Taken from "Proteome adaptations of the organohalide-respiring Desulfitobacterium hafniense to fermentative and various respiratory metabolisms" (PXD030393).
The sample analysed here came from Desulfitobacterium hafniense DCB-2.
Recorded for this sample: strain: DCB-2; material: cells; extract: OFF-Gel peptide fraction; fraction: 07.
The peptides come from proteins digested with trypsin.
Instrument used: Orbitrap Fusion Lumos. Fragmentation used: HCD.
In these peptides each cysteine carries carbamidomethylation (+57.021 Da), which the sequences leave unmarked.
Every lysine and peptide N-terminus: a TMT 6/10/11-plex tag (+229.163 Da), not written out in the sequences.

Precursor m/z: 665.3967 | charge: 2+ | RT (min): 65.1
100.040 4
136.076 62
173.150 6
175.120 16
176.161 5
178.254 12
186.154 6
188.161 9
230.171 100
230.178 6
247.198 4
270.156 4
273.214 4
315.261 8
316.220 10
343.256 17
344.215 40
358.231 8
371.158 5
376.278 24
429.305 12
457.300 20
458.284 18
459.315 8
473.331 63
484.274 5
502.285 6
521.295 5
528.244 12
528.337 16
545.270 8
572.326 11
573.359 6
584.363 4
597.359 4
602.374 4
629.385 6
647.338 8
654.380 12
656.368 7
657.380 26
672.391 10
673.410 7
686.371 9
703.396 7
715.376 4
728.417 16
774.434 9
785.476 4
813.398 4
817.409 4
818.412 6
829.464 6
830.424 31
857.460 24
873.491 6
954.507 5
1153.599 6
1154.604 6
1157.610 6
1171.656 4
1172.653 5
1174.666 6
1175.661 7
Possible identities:
  NLAQ[Deamidated]AEPK (high, 99%)
Modifications: deamidation on Q4
Formula: C53[13C]8H102N12[15N]2O18
Calculated mass: 1328.7706 Da
Share of listed intensity explained: 48%
Cleavages seen: 7 of 7
From protein: Pyruvate:ferredoxin oxidoreductase (Dhaf_0054, B8FY18)
Species: Desulfitobacterium hafniense
Residues the ladder does not order: none
What each peak is:
- 230.171: whole tag
- 316.220: a1
- 344.215: b1
- 376.278: y1
- 429.305: a2
- 457.300: b2
- 473.331: y2
- 528.337: b3
- 584.363: y3-H2O
- 602.374: y3
- 629.385: a4
- 657.380: b4
- 673.410: y4
- 728.417: b5
- 829.464: a6
- 857.460: b6
- 873.491: y6
- 954.507: b7